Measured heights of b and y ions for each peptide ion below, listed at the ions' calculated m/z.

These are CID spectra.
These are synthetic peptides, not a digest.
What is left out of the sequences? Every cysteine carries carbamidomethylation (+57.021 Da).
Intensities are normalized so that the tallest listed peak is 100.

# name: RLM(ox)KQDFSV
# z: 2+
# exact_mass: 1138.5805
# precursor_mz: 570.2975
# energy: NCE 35
#m/z	abundance	Ion
205.118	23.1	y_2+
270.192	15.4	b_2+
352.187	15.4	y_3+
394.708	38.5	b_6++
417.228	84.6	b_3+
468.242	100.0	b_7++
511.758	76.9	b_8++
545.323	38.5	b_4+
673.381	46.1	b_5+
723.367	15.4	y_6+
788.408	84.6	b_6+
935.477	23.1	b_7+

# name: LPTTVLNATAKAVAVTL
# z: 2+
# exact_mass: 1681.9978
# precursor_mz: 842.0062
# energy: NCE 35
#m/z	abundance	Ion
312.192	1.0	b_3+
332.218	4.0	y_3+
403.255	8.0	y_4+
413.239	2.0	b_4+
502.324	2.0	y_5+
512.308	13.0	b_5+
591.348	6.0	b_12++
625.392	8.0	b_6+
640.882	23.0	b_13++
676.401	51.0	b_14++
701.456	4.0	y_7+
725.935	100.0	b_15++
736.938	4.0	y_15++
739.435	11.0	b_7+
772.493	12.0	y_8+
776.459	28.0	b_16++
785.464	7.0	y_16++
810.472	18.0	b_8+
873.540	9.0	y_9+
911.520	12.0	b_9+
944.578	4.0	y_10+
982.557	9.0	b_10+
1058.620	11.0	y_11+
1110.652	7.0	b_11+
1171.704	15.0	y_12+
1181.689	4.0	b_12+
1270.773	1.0	y_13+
1280.757	51.0	b_13+
1351.794	19.0	b_14+
1450.863	14.0	b_15+

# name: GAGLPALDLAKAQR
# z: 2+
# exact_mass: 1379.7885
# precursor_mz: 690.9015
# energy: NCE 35
#m/z	abundance	Ion
299.171	4.0	b_4+
303.178	1.0	y_2+
374.215	5.0	y_3+
457.775	3.0	y_8++
467.261	2.0	b_6+
493.293	1.0	y_9++
502.310	7.0	y_4+
541.819	100.0	y_10++
573.347	6.0	y_5+
580.345	3.0	b_7+
598.362	5.0	y_11++
626.872	10.0	y_12++
662.391	2.0	y_13++
686.431	2.0	y_6+
801.458	14.0	y_7+
808.456	2.0	b_9+
879.493	3.0	b_10+
914.542	7.0	y_8+
985.579	4.0	y_9+
1007.588	2.0	b_11+
1078.625	1.0	b_12+
1082.632	66.0	y_10+
1206.684	2.0	b_13+

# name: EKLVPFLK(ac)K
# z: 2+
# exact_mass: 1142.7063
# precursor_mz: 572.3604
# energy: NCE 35
#m/z	abundance	Ion
258.145	6.0	b_2+
317.218	2.0	y_2+
371.229	8.0	b_3+
430.302	2.0	y_3+
470.297	20.0	b_4+
507.839	6.0	y_8++
674.424	100.0	y_5+
773.492	17.0	y_6+
886.576	25.0	y_7+
997.608	3.0	b_8+

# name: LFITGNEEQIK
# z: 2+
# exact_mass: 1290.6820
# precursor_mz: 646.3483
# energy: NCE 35
#m/z	abundance	Ion
260.197	4.0	y_2+
261.160	35.0	b_2+
374.244	12.0	b_3+
388.255	3.0	y_3+
459.730	2.0	y_8++
475.292	16.0	b_4+
517.298	11.0	y_4+
532.313	4.0	b_5+
589.806	11.0	y_10++
760.384	13.0	y_6+
775.398	3.0	b_7+
817.405	64.0	y_7+
904.441	4.0	b_8+
918.453	100.0	y_8+
1031.537	68.0	y_9+
1032.500	21.0	b_9+
1145.584	12.0	b_10+
1178.605	1.0	y_10+

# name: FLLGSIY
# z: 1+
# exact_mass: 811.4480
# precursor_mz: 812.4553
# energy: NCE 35
#m/z	abundance	Ion
261.160	3.6	b_2+
295.165	1.8	y_2+
374.244	5.5	b_3+
431.265	7.3	b_4+
439.219	9.1	y_4+
518.297	38.2	b_5+
552.303	32.7	y_5+
631.381	100.0	b_6+